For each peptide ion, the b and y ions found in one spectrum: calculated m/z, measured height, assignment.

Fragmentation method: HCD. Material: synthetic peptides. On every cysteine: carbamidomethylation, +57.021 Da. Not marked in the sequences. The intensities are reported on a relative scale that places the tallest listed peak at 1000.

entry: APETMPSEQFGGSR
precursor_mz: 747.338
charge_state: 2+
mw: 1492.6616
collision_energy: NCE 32
msms:
- {m_z: 169.10, h: 90, label: "b2"}
- {m_z: 175.12, h: 30, label: "y1"}
- {m_z: 298.14, h: 60, label: "b3"}
- {m_z: 376.19, h: 30, label: "y4"}
- {m_z: 399.19, h: 100, label: "b4"}
- {m_z: 482.73, h: 70, label: "y9++"}
- {m_z: 523.26, h: 30, label: "y5"}
- {m_z: 530.23, h: 30, label: "b5"}
- {m_z: 651.32, h: 50, label: "y6"}
- {m_z: 711.82, h: 40, label: "y13++"}
- {m_z: 780.36, h: 20, label: "y7"}
- {m_z: 867.40, h: 50, label: "y8"}
- {m_z: 964.45, h: 1000, label: "y9"}
- {m_z: 1095.49, h: 150, label: "y10"}
- {m_z: 1196.54, h: 180, label: "y11"}
- {m_z: 1325.58, h: 100, label: "y12"}

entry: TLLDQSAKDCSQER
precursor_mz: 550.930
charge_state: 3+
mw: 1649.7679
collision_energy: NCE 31
msms:
- {m_z: 175.12, h: 60, label: "y1"}
- {m_z: 215.14, h: 250, label: "b2"}
- {m_z: 461.71, h: 40, label: "y7++"}
- {m_z: 497.22, h: 40, label: "y8++"}
- {m_z: 519.25, h: 40, label: "y4"}
- {m_z: 540.74, h: 130, label: "y9++"}
- {m_z: 604.77, h: 160, label: "y10++"}
- {m_z: 662.28, h: 420, label: "y11++"}
- {m_z: 679.28, h: 70, label: "y5"}
- {m_z: 718.83, h: 1000, label: "y12++"}
- {m_z: 775.37, h: 60, label: "y13++"}
- {m_z: 794.31, h: 140, label: "y6"}
- {m_z: 922.40, h: 70, label: "y7"}
- {m_z: 993.44, h: 60, label: "y8"}
- {m_z: 1080.47, h: 70, label: "y9"}

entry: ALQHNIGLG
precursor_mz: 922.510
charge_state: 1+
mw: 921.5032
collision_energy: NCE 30
msms:
- {m_z: 185.13, h: 60, label: "b2"}
- {m_z: 313.19, h: 70, label: "b3"}
- {m_z: 450.25, h: 370, label: "b4"}
- {m_z: 564.29, h: 1000, label: "b5"}
- {m_z: 610.33, h: 400, label: "y6"}
- {m_z: 677.37, h: 740, label: "b6"}
- {m_z: 734.39, h: 380, label: "b7"}
- {m_z: 847.48, h: 260, label: "b8"}

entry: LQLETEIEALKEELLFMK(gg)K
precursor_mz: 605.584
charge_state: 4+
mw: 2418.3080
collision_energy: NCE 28
msms:
- {m_z: 147.11, h: 80, label: "y1"}
- {m_z: 242.15, h: 520, label: "b2"}
- {m_z: 334.18, h: 240, label: "y4++"}
- {m_z: 355.23, h: 80, label: "b3"}
- {m_z: 389.25, h: 230, label: "y2"}
- {m_z: 390.73, h: 70, label: "y5++"}
- {m_z: 484.28, h: 60, label: "b4"}
- {m_z: 520.29, h: 480, label: "y3"}
- {m_z: 569.32, h: 50, label: "y13+++"}
- {m_z: 585.32, h: 50, label: "b5"}
- {m_z: 640.36, h: 70, label: "y9++"}
- {m_z: 667.36, h: 1000, label: "y4"}
- {m_z: 696.90, h: 70, label: "y10++"}
- {m_z: 699.38, h: 70, label: "b12++"}
- {m_z: 714.37, h: 190, label: "b6"}
- {m_z: 726.73, h: 80, label: "y17+++"}
- {m_z: 732.42, h: 190, label: "y11++"}
- {m_z: 763.90, h: 380, label: "b13++"}
- {m_z: 769.42, h: 40, label: "y18+++"}
- {m_z: 780.44, h: 200, label: "y5"}
- {m_z: 796.94, h: 320, label: "y12++"}
- {m_z: 820.44, h: 180, label: "b14++"}
- {m_z: 827.45, h: 60, label: "b7"}
- {m_z: 853.48, h: 120, label: "y13++"}
- {m_z: 918.00, h: 50, label: "y14++"}
- {m_z: 968.53, h: 240, label: "y15++"}
- {m_z: 1027.53, h: 50, label: "b9"}
- {m_z: 1033.05, h: 110, label: "y16++"}
- {m_z: 1140.61, h: 70, label: "b10"}
- {m_z: 1151.61, h: 40, label: "y8"}

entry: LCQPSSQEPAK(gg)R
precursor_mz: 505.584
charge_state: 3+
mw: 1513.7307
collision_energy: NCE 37
msms:
- {m_z: 175.12, h: 160, label: "y1"}
- {m_z: 274.12, h: 150, label: "b2"}
- {m_z: 293.18, h: 130, label: "y4++"}
- {m_z: 402.18, h: 160, label: "b3"}
- {m_z: 417.26, h: 50, label: "y2"}
- {m_z: 488.29, h: 120, label: "y3"}
- {m_z: 499.23, h: 20, label: "b4"}
- {m_z: 557.29, h: 30, label: "y9++"}
- {m_z: 585.35, h: 1000, label: "y4"}
- {m_z: 714.39, h: 170, label: "y5"}
- {m_z: 842.45, h: 40, label: "y6"}
- {m_z: 929.48, h: 60, label: "y7"}
- {m_z: 1016.51, h: 70, label: "y8"}
- {m_z: 1113.56, h: 40, label: "y9"}